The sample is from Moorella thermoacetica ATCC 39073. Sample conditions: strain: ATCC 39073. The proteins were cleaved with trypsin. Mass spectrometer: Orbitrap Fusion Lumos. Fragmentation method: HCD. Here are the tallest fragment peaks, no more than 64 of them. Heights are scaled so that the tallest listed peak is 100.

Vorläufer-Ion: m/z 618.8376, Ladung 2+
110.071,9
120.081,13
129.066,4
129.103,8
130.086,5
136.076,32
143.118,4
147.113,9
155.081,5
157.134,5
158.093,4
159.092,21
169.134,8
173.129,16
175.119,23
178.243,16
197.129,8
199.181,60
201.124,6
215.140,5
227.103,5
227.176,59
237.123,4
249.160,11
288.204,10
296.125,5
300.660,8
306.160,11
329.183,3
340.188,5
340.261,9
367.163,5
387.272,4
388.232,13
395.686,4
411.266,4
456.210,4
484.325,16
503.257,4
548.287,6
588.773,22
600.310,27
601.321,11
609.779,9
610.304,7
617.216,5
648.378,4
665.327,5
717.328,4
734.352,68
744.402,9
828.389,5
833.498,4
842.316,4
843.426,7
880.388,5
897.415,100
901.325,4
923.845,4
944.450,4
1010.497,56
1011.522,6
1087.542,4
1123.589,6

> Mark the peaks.
897.415 y7 | 734.352 y6 | 199.181 a2 | 227.176 b2 | 1010.497 y8 | 136.076 imm Y | 175.119 y1 | 306.160 y2 | 601.321 b5-NH3 | 340.261 b3 | 1123.589 y9 | 548.287 y4 | 880.388 y7-NH3 | 717.328 y6-NH3 | 158.093 y1-NH3

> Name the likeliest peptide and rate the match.
1) LLIYN(deam)ALEMR (0.90)

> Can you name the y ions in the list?
y1, y2, y4, y6, y7, y8 and y9.

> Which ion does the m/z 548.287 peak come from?
The signal at m/z 548.287 corresponds to y4, namely the last 4 residues (LEMR), charge 1+.

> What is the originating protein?
UBA/THIF-type NAD/FAD binding fold protein (Moth_1970, Q2RH21), residues 223 to 232 (other genes whose proteins hold it: 1).

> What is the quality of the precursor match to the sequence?
Theory gives m/z 618.8365; the error is then +1.8 ppm.